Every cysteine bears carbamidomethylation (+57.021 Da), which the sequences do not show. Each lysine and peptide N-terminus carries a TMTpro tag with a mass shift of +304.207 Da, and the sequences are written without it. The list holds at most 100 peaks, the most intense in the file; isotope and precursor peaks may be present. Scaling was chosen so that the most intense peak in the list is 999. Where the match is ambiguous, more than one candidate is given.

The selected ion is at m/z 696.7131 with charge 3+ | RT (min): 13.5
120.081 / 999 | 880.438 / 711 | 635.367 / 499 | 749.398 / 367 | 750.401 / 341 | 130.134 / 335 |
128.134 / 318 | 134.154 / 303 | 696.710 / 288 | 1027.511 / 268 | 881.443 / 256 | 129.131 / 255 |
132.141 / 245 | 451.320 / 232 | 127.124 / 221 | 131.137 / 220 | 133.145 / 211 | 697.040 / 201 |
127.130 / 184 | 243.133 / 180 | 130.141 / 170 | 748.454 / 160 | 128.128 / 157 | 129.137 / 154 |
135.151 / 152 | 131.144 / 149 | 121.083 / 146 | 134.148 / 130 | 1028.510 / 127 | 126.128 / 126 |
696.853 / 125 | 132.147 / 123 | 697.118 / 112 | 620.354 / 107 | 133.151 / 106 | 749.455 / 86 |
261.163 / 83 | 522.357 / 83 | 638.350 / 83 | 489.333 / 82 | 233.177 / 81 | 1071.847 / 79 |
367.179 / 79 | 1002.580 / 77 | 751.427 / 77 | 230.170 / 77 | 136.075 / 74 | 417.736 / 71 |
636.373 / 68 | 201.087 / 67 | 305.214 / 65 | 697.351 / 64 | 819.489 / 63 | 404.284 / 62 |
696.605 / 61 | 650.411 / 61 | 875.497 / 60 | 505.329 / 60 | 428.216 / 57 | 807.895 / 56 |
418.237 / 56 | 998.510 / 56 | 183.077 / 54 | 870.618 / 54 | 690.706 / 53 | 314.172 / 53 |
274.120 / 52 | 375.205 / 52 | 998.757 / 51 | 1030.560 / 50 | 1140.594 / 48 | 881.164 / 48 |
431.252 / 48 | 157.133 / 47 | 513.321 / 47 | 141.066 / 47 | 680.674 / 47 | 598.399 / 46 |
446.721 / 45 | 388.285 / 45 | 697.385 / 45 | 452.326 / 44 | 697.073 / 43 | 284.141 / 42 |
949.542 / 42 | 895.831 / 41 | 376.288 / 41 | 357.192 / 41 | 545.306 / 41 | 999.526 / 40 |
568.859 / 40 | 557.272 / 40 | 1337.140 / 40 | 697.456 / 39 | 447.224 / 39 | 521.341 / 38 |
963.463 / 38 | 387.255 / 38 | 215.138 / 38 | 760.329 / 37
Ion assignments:
120.081 → F immonium
880.438 → b5+
635.367 → y3+
749.398 → b4+
750.401 → b4+ 13C
130.134 → reporter
128.134 → reporter
134.154 → reporter
696.710 → precursor+++
1027.511 → b6+
881.443 → b5+ 13C
129.131 → reporter
132.141 → reporter
451.320 → y1+
127.124 → reporter
131.137 → reporter
133.145 → reporter
697.040 → precursor+++ 13C
127.130 → reporter
243.133 → int(LE)
130.141 → reporter
748.454 → y4+
128.128 → reporter
129.137 → reporter
135.151 → reporter
131.144 → reporter
121.083 → F immonium 13C
134.148 → reporter
1028.510 → b6+ 13C
126.128 → reporter
132.147 → reporter
620.354 → b3+
133.151 → reporter
749.455 → y4+ 13C
261.163 → y2-NH3++
636.373 → y3+ 13C
201.087 → int(EA)
305.214 → tag ion
819.489 → y5+
404.284 → b1+
505.329 → b2+
183.077 → int(EA-H2O)
690.706 → precursor-H2O+++
314.172 → int(LEA)
1140.594 → b7+
452.326 → y1+ 13C
376.288 → a1+
215.138 → int(LE-CO)
First choice: VTDEMFLEALN(-17.03)SK
Conf.: 0.70

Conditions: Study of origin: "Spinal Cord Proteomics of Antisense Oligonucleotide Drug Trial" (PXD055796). In terms of species, the sample is from Homo sapiens. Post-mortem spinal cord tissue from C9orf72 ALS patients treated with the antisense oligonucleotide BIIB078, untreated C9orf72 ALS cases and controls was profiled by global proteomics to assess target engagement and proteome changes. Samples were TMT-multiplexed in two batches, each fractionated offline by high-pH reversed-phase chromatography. Recorded for this sample: run type: fraction series; material: spinal cord tissue; extract: high-pH reversed-phase peptide fraction; fraction: 87. The digesting enzyme was trypsin. Spectra from Orbitrap Astral, fragmentation method HCD.